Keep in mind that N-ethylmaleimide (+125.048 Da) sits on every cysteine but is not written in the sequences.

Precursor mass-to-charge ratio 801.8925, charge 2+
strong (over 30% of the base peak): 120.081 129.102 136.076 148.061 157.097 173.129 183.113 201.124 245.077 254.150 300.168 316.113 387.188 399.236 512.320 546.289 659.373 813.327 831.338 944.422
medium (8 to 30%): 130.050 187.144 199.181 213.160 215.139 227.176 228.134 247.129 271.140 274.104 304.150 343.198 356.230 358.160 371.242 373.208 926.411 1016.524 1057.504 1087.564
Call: LSADEADELLK(gg)GVE
How sure: very likely
Modified residues: a diglycine remnant of ubiquitin on K11
Molecular formula: C67H111N17O28
Intensity explained: 82%
Species: Caenorhabditis elegans
Measured neutral mass: 1601.770 Da
Cleavage: one end was not made by the enzyme
Stretches of unproven order: L1-S2, A3-D4, D7-E8
Fragment annotation:
| m/z | ion |
|---|---|
| 148.061 | y1 |
| 546.289 | y4 |
| 399.236 | int(K(gg)GV) |
| 129.102 | int(GV-28) |
| 201.124 | b2 |
| 173.129 | a2 |
| 183.113 | b2-18 |
| 254.150 | b3-18 |
| 944.422 | b9 |
| 831.338 | b8 |
| 659.373 | y5 |
| 300.168 | int(K(gg)G) |
| 157.097 | int(GV) |
| 512.320 | int(LK(gg)GV) |
| 316.113 | int(ADE) |
| 245.077 | int(DE) |
| 387.188 | b4 |
| 813.327 | b8-18 |
| 247.129 | y2 |
| 926.411 | b9-18 |
| 274.104 | int(SAD) |
| 199.181 | int(LL-28) |
| 227.176 | int(LL) |
| 358.160 | int(DEL) |
| 1016.524 | y8 |
| 1087.564 | y9 |
| 1057.504 | b10 |
| 130.050 | y1-18 |
| 304.150 | y3 |
| 356.230 | int(LK(gg)) |

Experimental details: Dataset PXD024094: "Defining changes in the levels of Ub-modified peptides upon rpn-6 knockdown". Derived from Caenorhabditis elegans. Conditions of this sample: material: whole worms; genotype: wild type; time: day 5 of adulthood; extract: diGly (K-ε-GG) peptide enrichment; treatment: vector RNAi (control). For digestion, trypsin was used. Instrument: Q Exactive HF (fragmentation by HCD).